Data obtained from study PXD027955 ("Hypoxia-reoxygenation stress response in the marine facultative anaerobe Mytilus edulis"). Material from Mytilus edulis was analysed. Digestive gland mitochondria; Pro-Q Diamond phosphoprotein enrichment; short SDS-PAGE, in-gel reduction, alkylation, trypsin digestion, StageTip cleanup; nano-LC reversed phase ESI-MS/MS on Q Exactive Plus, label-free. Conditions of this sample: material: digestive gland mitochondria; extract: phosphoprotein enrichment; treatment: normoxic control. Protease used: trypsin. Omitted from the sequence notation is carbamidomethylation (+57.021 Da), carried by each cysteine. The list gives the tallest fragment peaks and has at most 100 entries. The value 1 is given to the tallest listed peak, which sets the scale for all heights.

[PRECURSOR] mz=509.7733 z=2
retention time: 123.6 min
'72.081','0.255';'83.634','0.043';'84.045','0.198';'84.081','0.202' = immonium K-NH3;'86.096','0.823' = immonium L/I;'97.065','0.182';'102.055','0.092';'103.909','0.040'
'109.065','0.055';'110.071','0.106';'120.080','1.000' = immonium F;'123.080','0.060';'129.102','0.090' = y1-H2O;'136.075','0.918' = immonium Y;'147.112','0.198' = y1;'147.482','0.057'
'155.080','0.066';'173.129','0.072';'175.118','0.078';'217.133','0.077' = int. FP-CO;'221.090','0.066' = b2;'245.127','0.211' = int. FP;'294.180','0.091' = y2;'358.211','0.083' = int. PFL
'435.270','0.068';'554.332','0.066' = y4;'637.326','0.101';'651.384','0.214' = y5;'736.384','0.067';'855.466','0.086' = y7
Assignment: YGFPFLFK
Reliability: 99%
Runners-up: n/a
PTMs: none
Formula: C55H71N9O10
Monoisotopic mass: 1017.5324 Da
Precursor error: -0.3 ppm
Explained intensity: 73%
From protein: DNAH (MEDL_730, A0A8S3PPL8)
Position in protein: 861-868
Taxon: Mytilus edulis
Measured neutral mass: 1017.532 Da
Stretches of unproven order: F5-L6